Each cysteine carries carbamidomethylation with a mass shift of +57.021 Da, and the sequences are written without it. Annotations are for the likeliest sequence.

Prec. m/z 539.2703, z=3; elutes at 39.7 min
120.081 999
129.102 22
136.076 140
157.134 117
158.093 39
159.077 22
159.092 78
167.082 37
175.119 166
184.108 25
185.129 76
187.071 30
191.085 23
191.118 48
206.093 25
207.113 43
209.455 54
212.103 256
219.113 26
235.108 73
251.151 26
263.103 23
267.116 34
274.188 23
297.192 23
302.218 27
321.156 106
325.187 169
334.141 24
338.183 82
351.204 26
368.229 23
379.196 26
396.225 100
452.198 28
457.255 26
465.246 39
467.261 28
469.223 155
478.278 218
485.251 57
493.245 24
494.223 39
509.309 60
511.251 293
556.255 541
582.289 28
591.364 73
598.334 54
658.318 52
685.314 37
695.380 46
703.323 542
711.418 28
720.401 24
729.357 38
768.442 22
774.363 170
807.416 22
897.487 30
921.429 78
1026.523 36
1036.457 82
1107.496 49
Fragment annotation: 175.119 (y(1)) | 338.183 (y(2)) | 469.223 (y(3)) | 556.255 (y(4)) | 703.323 (y(5)) | 774.363 (y(6)) | 921.429 (y(7)) | 1036.457 (y(8)) | 1107.496 (y(9)) | 185.129 (b(2)) | 396.225 (b(4)) | 509.309 (b(5)) | 695.380 (b(7)) | 158.093 (y(1)-NH3) | 321.156 (y(2)-NH3) | 452.198 (y(3)-NH3) | 685.314 (y(5)-H2O) | 379.196 (b(4)-NH3) | 157.134 (a(2)) | 368.229 (a(4)) | 159.077 (internal AD-CO) | 184.108 (internal PN-CO) | 187.071 (internal AD) | 191.118 (internal FA-CO) | 212.103 (internal PN) | 219.113 (internal FA) | 263.103 (internal DF) | 325.187 (internal PNL) | 334.141 (internal ADF) | 511.251 (internal PNLAD) | 658.318 (internal PNLADF) | 120.081 (Imm-F) | 136.076 (Imm-Y)
Leading candidate: IAPNLADFAFSMYR - near certain
Formula: C75H110N18O20S | Calculated mass: 1614.7864 Da | Precursor mass error: +1.6 ppm | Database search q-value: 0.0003 | Order taken from the database: I1-A2, P3-N4
Probable second peptide in the scan: AYLHILGEELGFVR/3 at m/z 539.63, with 235.108 (b(2)) | 274.188 (y(2)) | 478.278 (y(4)) | 485.251 (b(4)) | 591.364 (y(5)) | 598.334 (b(5)) | 711.418 (b(6)) | 720.401 (y(6)) | 768.442 (b(7)) | 897.487 (b(8)) | 1026.523 (b(9))

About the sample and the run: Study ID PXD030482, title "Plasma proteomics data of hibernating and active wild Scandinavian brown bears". organism=Ursus arctos arctos. Experimental condition: material: blood plasma (EDTA); extract: 50K MWCO filter permeate. Proteolytic enzyme: trypsin. For these measurements the instrument was Q Exactive HF and fragmentation was done by HCD.